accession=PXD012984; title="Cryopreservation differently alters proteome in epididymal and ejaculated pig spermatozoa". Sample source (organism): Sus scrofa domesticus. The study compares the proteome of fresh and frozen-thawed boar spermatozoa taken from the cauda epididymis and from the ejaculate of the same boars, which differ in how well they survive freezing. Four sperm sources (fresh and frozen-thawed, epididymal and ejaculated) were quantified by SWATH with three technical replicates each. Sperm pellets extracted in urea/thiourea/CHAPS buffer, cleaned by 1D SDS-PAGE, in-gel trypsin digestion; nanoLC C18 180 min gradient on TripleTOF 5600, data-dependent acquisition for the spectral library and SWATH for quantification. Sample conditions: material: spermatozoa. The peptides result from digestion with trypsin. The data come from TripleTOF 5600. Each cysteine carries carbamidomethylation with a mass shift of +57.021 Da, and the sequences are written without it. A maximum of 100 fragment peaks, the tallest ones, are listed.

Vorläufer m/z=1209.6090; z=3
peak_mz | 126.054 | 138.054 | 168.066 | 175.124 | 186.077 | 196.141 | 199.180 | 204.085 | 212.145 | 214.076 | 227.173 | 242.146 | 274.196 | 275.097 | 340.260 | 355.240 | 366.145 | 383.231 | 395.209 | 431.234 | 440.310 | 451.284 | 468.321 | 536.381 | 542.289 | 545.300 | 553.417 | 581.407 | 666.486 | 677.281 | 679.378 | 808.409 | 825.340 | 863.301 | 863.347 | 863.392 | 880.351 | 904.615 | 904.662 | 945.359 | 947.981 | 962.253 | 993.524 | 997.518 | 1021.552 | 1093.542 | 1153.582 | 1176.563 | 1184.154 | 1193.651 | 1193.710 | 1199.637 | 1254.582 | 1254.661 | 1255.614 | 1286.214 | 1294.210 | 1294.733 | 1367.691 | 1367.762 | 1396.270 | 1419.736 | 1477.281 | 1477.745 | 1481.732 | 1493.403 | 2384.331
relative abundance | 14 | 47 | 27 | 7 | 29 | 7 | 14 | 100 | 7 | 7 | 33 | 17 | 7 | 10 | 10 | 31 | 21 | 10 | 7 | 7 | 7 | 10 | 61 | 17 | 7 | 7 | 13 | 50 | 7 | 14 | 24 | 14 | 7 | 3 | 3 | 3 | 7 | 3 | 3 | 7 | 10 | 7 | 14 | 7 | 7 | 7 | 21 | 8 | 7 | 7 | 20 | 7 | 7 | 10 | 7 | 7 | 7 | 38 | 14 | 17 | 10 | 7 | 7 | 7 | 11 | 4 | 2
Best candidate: IILQILPLN(+1241.45)LTCGKEYLEVR
Conf.: 90%
Chemical formula: C157H264N30O64S; Explained intensity: 60%; Bond coverage: 10 of 19; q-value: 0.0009; Precursor neutral mass: 3625.805 Da; Order taken from the database: L6-L8, L10-T11, G13-K14, Y16-R20
Explained peaks: 679.378 y(5) | 808.409 y(6) | 993.524 y(8) | 1153.582 y(9) | 1367.691 y(11) | 1481.732 y(12) | 227.173 b(2) | 340.260 b(3) | 468.321 b(4) | 581.407 b(5) | 904.615 b(8) | 451.284 b(4)-NH3 | 199.180 a(2) | 138.054 ox HexNAc fragment | 168.066 ox HexNAc-2H2O | 186.077 ox HexNAc-H2O | 204.085 ox HexNAc | 366.145 ox HexHexNAc | 1294.733 Y1 2+ | 1367.762 Y1+Fuc 2+ | 1396.270 Y2 2+ | 1477.281 Y3 2+